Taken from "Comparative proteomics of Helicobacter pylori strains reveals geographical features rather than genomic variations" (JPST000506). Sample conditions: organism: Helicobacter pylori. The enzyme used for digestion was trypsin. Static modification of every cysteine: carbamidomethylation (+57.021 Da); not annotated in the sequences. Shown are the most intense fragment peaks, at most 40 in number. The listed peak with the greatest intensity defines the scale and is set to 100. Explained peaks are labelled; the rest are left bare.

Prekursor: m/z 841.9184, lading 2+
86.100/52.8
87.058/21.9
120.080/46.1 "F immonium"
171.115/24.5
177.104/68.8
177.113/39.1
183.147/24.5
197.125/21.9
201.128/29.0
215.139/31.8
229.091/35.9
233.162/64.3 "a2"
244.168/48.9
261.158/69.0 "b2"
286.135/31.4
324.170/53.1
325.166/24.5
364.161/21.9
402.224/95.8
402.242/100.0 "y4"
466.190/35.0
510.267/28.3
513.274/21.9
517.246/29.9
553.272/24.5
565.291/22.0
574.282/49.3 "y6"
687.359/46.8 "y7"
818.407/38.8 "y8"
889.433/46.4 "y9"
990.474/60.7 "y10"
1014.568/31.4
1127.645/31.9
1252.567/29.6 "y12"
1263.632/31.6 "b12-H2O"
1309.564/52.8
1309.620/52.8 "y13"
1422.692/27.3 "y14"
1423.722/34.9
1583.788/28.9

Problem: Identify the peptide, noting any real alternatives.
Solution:
- FLIGDFTAMIGDPTGK	almost certain

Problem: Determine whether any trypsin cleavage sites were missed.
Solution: There are none.